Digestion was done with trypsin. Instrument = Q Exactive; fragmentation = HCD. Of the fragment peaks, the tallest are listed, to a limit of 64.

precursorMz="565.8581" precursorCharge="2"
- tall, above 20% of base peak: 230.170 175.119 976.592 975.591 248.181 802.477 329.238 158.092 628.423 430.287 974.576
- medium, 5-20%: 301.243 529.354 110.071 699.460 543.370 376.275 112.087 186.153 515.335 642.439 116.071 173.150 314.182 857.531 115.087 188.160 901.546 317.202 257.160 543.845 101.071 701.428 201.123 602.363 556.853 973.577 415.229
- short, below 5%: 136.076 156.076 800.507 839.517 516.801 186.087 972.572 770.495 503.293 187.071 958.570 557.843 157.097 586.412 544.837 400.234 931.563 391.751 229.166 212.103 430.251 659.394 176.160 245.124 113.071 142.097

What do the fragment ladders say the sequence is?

The precursor, m/z 565.8581 with charge state 2+, has neutral mass 1129.702 Da.

The y series goes from the C-terminus, and its starting value is water plus a proton (19.018):
y1 175.119: +156.101 = R
y? 503.293: +328.174 = residues not identified by this step
y? 602.363: +99.070 = V
y? 701.428: +99.065 = V
y? 802.477: +101.049 = T
Intact peptide (MH+) less the final y ion: 328.23 = V with the terminal +229.16

Stepping through the b ions from the N-terminus, beginning from a proton (1.007):
b1 329.238: +328.231 = V with the terminal +229.16
b2 430.287: +101.049 = T
b3 529.354: +99.067 = V
b4 628.423: +99.069 = V
b5 699.460: +71.037 = A
b6 800.507: +101.047 = T
b7 857.531: +57.024 = G
How far from the last b ion to MH+ minus water? 255.17 = a gap that could be R + V

The complement of y 175.119 lies 99.07 from b 857.531: V

(tmt)-VTVVATGVR is the matched peptide, and its calculated mass is 1129.702 Da.

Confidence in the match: high
Peak assignments: 175.119: y1; 503.293: y5; 602.363: y6; 701.428: y7; 802.477: y8; 329.238: b1; 430.287: b2; 529.354: b3; 628.423: b4; 699.460: b5; 800.507: b6; 857.531: b7; 158.092: y1-NH3; 257.160: y2-NH3; 314.182: y3-NH3; 415.229: y4-NH3; 839.517: b7-H2O; 301.243: a1; 556.853: p-H2O++; 112.087: immonium R-NH3; 230.170: intact tag